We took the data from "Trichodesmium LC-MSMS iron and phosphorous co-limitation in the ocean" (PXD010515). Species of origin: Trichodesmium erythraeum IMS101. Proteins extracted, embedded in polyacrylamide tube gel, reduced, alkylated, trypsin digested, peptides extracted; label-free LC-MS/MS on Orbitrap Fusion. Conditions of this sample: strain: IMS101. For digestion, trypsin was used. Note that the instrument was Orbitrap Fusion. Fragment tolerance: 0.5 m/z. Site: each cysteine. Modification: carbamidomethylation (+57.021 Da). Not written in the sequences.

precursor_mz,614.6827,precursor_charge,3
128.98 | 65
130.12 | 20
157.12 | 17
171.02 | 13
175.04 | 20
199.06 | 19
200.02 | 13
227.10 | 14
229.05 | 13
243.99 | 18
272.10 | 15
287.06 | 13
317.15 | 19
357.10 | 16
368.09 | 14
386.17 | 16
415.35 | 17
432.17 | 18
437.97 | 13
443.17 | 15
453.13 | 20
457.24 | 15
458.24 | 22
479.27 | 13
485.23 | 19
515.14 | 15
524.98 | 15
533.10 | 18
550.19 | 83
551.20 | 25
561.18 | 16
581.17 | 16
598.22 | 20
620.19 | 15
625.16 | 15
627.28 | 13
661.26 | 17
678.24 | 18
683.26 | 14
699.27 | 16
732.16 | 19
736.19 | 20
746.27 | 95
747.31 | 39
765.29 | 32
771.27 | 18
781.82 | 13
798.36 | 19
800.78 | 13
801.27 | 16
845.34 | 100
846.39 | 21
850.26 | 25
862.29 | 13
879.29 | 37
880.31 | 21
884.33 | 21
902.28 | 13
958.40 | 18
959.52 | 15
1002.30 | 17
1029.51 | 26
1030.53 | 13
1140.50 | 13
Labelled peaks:
317.15: y3
432.17: y4
561.18: y5
746.27: y7
845.34: y8
958.40: y9
1029.51: y10
515.14: y10++
801.27: y15++
485.23: b4
598.22: b5
884.33: b8
443.17: b8++
128.98: y1-H2O
1140.50: y11-NH3
581.17: b5-NH3
747.31: y7 isotope
846.39: y8 isotope
1030.53: y10 isotope
Peptide call: LKENLSQAIVGKEDGIK, 99%
Modified residues: none
Elemental formula: C80H140N22O27
Theoretical neutral mass: 1841.0258 Da
Mass error: +0.2 ppm
Intensity explained: 40%
Bonds covered: 10 of 16
Taxon: Trichodesmium erythraeum